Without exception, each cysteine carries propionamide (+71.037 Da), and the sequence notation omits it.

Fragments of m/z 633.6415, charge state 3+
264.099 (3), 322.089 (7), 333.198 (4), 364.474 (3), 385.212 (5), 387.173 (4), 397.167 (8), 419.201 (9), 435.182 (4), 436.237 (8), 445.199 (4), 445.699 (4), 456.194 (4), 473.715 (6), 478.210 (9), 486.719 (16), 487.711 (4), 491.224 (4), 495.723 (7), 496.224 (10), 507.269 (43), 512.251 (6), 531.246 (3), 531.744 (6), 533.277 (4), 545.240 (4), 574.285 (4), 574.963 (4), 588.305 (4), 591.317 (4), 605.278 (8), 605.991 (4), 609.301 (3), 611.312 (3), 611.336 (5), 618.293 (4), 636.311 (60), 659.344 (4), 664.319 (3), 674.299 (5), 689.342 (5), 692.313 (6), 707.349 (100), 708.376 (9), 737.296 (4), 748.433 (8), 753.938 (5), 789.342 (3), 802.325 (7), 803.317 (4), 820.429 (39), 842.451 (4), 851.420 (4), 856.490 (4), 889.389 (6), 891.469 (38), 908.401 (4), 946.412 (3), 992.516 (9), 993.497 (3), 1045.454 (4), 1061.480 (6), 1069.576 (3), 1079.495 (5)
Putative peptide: AVCM[+15.9949]LSNTTAIAEAW[+3.9949]AR 0.85
Mods: oxidation on M4 and oxidation to kynurenine on W15
Calculated monoisotopic mass: 1897.9026 Da
Mass error: +0.0 ppm
Share of listed intensity explained: 59%
Bonds covered: 8 of 16
Residues the ladder does not order: A1-L5, N7-T8, A14-R17
Annotation:
264.099 3 ?
322.089 7 internal CM[+15.9949]
333.198 4 ?
364.474 3 ?
385.212 5 ?
387.173 4 ?
397.167 8 ?
419.201 9 y3-NH3
435.182 4 ?
436.237 8 ?
445.199 4 ?
445.699 4 ?
456.194 4 ?
473.715 6 ?
478.210 9 ?
486.719 16 ?
487.711 4 ?
491.224 4 ?
495.723 7 ?
496.224 10 ?
507.269 43 y4
512.251 6 ?
531.246 3 ?
531.744 6 ?
533.277 4 ?
545.240 4 ?
574.285 4 ?
574.963 4 ?
588.305 4 ?
591.317 4 ?
605.278 8 b5
605.991 4 ?
609.301 3 ?
611.312 3 ?
611.336 5 ?
618.293 4 ?
636.311 60 y5
659.344 4 ?
664.319 3 a6
674.299 5 b6-H2O
689.342 5 y6-H2O
692.313 6 b6
707.349 100 y6
708.376 9 ?
737.296 4 ?
748.433 8 ?
753.938 5 ?
789.342 3 ?
802.325 7 ?
803.317 4 ?
820.429 39 y7
842.451 4 ?
851.420 4 ?
856.490 4 ?
889.389 6 b8-H2O
891.469 38 y8
908.401 4 ?
946.412 3 ?
992.516 9 y9
993.497 3 ?
1045.454 4 ?
1061.480 6 b10-H2O
1069.576 3 ?
1079.495 5 b10

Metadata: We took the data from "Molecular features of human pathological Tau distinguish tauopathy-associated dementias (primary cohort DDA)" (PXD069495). The origin of the sample is Homo sapiens. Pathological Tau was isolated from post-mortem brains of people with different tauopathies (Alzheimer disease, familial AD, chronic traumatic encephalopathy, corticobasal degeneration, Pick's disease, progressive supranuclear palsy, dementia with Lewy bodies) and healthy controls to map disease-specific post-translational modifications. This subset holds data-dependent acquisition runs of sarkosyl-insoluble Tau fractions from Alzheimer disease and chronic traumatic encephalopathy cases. Recorded for this sample: material: cerebral cortex; clinical group: Alzheimer disease; extract: sarkosyl-insoluble fraction. Proteolysis: trypsin. Acquisition was done on timsTOF Pro.